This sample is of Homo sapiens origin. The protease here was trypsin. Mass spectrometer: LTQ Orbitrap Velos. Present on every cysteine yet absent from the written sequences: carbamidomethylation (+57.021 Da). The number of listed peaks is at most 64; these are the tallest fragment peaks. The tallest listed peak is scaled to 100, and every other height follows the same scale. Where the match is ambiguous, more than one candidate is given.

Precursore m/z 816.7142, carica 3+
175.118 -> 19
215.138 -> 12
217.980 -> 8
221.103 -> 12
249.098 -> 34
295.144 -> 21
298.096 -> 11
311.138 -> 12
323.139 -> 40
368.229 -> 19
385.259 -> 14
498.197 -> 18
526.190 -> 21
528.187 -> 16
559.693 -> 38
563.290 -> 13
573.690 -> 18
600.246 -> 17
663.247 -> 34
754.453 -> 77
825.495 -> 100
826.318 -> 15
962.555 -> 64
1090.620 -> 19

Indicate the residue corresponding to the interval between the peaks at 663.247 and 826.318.
gap=163.071; residue=tyrosine (Y); residue mass=163.063

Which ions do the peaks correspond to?
y1+ +R 175.118 | y3+ +PL 385.259 | y7+ 754.453 | y8+ +A 825.495 | y9+ +H 962.555 | y10+ +Q 1090.620 | b5+ 526.190 | b6+ +H 663.247 | b7+ +Y 826.318 | b9++ +CC 573.690 | y3-NH3+ 368.229 | a5+ 498.197

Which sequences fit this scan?
SGDEHHYCCIVQHAGLAQPLR
ID confidence: 0.99

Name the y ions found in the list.
y1, y3, y7, y8, y9 and y10.

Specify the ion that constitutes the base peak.
m/z 825.495 is due to y8+, that is, the last 8 residues (AGLAQPLR), charge 1+.